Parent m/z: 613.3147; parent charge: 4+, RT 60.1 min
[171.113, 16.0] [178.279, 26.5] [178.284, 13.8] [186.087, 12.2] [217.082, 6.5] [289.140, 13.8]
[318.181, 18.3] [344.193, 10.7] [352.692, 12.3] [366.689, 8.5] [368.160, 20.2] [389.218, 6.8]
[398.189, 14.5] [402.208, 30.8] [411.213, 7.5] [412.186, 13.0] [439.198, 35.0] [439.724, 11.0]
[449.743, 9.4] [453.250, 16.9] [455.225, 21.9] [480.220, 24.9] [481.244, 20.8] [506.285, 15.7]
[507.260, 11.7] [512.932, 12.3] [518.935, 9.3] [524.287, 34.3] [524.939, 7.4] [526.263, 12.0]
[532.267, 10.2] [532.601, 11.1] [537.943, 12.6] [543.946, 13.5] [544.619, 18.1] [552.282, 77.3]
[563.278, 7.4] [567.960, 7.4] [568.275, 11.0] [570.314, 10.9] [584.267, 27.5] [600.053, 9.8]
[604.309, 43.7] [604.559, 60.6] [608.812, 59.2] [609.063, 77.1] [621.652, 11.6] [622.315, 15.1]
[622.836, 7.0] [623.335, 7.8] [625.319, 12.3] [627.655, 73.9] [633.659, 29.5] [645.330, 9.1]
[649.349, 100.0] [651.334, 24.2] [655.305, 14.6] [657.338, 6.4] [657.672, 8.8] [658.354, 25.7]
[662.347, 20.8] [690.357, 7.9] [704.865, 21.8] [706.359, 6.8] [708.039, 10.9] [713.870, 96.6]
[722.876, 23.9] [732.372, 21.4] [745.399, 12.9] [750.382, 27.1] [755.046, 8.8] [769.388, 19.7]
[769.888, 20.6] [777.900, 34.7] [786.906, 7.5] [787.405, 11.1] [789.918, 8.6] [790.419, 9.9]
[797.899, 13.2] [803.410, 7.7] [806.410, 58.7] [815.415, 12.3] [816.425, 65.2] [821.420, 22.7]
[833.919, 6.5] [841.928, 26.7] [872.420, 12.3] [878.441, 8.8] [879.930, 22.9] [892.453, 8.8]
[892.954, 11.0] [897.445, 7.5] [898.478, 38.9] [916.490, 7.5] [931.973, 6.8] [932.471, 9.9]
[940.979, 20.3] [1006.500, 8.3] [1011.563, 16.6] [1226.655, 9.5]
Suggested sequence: LGFYAPTAGQEASQIATHFALEK (prob. 0.99)
PTMs: none
Precursor error: +0.8 ppm
Bond coverage: 11 of 22
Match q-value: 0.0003
Protein's organism: Bacillus subtilis
Precursor neutral mass: 2449.230 Da
Order not fixed by the main ion series: L1-G2, P6-T7, S13-I15, A16-K23
Fragment ions: y(8) (916.490) | y(11) 2+ (622.836) | y(12) 2+ (658.354) | y(13) 2+ (722.876) | y(14) 2+ (786.906) | y(14) 3+ (524.939) | y(15) 2+ (815.415) | y(15) 3+ (543.946) | y(18) 3+ (633.659) | y(19) 3+ (657.338) | b(2) (171.113) | b(3) (318.181) | b(4) (481.244) | b(5) (552.282) | b(7) (750.382) | b(8) (821.420) | b(9) (878.441) | b(10) (1006.500) | y(8)-H2O (898.478) | y(8)-H2O 2+ (449.743) | y(9)-H2O (1011.563) | y(9)-H2O 2+ (506.285) | y(10)-H2O 2+ (570.314) | y(11)-H2O (1226.655) | y(12)-H2O 2+ (649.349) | y(13)-H2O 2+ (713.870) | y(14)-H2O 2+ (777.900) | y(15)-H2O 2+ (806.410) | y(16)-H2O 2+ (841.928) | y(17)-H2O 2+ (892.453) | y(18)-H2O 2+ (940.979) | b(7)-H2O (732.372) | b(8)-H2O (803.410) | a(4) (453.250) | a(5) (524.287) | parent-H2O 4+ (608.812) | parent-NH3 4+ (609.063) | GQ internal (186.087) | GFY internal (368.160) | GFYA internal (439.198) | PTAGQ internal (455.225) | PTAGQE internal (584.267) | y(11) 2+ M+1 (623.335) | y(19) 3+ M+1 (657.672) | y(14) 2+ M+1 (787.405) | y(17)-H2O 2+ M+1 (892.954)

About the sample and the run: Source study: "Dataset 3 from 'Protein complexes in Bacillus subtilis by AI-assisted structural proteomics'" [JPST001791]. Sample from Bacillus subtilis subsp. subtilis str. 168. Recorded for this sample: strain: 168; material: cells, soluble proteome; treatment: in-cell crosslinking with DSSO; extract: crosslinked peptides enriched by cation exchange and size exclusion chromatography. Digested with trypsin. Data were collected on Orbitrap Fusion Lumos.